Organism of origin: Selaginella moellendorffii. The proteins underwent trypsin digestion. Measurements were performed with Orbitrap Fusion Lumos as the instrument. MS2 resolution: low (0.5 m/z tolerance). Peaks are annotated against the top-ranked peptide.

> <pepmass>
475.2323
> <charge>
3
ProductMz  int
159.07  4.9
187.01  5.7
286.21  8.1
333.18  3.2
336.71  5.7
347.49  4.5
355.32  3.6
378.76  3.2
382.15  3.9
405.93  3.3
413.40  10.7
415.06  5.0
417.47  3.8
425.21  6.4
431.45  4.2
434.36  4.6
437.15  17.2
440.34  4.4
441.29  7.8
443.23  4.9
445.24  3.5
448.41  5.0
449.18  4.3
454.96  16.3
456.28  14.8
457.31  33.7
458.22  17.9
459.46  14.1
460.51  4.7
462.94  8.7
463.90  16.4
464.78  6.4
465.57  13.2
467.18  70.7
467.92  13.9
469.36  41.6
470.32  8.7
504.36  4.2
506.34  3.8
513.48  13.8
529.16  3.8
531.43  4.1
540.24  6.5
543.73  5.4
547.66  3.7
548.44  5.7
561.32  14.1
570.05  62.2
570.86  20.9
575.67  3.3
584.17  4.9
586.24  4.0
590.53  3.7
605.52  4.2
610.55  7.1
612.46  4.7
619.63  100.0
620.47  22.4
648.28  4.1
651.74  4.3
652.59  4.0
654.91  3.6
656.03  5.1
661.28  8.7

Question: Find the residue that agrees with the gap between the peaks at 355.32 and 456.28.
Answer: A gap of 100.96 fits threonine (T), residue mass 101.05.

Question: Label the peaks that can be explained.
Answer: y3 +AHK 355.32; y4 +T 456.28; y9^2+ 513.48; y10^2+ +L 570.05; y11^2+ +V 619.63; y11^3+ 413.40; y12^3+ +A 437.15; b2 +DA 187.01; b3 +V 286.21; a2 159.07; precursor-H2O^3+ 469.36

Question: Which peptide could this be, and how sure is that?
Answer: DAVLHSESETAHK
Confidence: 0.99
Lower-ranked matches: n/a

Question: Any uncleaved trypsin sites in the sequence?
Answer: Zero missed sites.

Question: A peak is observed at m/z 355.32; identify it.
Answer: The ion observed at m/z 355.32 is y3. It represents the last 3 residues (AHK), charge 1+.